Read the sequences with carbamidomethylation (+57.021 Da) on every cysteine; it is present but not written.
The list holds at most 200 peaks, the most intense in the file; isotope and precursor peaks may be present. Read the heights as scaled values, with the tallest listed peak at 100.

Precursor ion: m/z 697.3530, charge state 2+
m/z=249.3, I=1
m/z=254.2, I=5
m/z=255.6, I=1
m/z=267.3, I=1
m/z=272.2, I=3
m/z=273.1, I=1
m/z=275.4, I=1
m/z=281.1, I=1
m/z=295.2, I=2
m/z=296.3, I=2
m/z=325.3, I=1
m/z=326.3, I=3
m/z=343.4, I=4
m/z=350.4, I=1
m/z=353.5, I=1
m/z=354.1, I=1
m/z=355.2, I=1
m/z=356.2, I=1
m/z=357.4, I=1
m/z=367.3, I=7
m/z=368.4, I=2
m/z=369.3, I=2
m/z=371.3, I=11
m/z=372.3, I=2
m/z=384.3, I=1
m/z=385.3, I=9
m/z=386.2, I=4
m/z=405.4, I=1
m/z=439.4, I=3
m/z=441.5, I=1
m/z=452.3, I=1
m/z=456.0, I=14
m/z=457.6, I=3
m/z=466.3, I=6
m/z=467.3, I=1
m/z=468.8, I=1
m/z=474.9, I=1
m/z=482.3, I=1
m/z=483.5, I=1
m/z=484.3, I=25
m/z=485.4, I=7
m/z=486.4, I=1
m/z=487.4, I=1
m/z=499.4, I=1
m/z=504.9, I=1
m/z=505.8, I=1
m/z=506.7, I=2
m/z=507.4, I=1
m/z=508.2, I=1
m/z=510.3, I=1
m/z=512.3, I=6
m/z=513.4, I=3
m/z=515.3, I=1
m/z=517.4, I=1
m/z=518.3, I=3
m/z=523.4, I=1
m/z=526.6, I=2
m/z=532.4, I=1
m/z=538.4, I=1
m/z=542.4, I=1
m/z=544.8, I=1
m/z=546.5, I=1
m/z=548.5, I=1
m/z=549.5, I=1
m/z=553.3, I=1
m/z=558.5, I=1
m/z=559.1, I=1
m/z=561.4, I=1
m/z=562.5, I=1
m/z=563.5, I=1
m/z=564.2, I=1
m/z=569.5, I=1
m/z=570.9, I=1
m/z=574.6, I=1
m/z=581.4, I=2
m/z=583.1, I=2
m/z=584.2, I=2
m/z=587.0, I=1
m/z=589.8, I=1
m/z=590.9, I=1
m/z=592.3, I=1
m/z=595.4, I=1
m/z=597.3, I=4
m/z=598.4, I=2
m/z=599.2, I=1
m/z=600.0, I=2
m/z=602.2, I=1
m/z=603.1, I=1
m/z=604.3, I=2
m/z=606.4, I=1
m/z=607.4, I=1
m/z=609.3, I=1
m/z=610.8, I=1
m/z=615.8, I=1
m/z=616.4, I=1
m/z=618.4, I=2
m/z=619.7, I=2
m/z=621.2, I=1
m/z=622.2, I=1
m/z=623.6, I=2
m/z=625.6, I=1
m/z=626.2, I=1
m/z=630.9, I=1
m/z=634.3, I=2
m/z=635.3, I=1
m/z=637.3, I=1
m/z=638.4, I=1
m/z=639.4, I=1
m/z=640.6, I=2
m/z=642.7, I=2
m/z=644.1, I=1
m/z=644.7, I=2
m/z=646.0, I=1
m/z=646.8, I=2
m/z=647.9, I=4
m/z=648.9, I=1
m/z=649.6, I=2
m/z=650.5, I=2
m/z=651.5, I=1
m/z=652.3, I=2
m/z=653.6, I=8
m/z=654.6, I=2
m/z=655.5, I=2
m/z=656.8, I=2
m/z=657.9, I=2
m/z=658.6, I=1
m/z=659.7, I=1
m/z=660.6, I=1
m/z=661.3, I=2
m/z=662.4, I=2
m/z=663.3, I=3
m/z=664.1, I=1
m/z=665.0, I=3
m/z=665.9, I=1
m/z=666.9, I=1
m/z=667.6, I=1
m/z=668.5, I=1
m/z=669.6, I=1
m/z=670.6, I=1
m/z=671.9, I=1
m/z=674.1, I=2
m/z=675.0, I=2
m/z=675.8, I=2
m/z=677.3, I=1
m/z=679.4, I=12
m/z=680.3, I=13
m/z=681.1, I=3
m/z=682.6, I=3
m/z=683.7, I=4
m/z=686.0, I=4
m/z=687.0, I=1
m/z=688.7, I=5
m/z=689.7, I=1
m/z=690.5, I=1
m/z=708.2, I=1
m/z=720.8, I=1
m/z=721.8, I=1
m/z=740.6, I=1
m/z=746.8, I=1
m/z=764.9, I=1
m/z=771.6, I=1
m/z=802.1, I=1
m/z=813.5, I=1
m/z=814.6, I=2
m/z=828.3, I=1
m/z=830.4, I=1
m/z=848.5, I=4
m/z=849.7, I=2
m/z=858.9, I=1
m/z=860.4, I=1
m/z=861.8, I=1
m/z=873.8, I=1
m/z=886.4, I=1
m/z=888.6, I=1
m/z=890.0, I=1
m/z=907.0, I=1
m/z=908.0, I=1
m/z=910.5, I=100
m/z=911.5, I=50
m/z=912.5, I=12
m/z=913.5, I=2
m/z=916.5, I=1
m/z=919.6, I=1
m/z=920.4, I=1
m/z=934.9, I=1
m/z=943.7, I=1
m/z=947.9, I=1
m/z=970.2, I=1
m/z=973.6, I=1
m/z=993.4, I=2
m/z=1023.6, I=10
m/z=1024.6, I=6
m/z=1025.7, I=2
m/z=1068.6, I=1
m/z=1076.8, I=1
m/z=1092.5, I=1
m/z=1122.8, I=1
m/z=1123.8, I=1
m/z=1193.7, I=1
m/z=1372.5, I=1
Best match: LASDPLSEPDPPR
Est. probability: 0.75
Other contenders: other (0.25)
Neutral mass: 1392.691 Da
Ion assignments: 456.0 = y8++; 484.3 = y4 or b5; 581.4 = y5; 597.3 = b6; 598.4 = b6 isotope; 910.5 = y8; 911.5 = y8 isotope

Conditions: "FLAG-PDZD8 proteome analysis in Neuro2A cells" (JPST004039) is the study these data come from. The sample derives from Mus musculus. Proteins were digested with trypsin. Data were collected on LTQ Orbitrap. Fragments were measured at unit resolution, so match them within 0.5 m/z.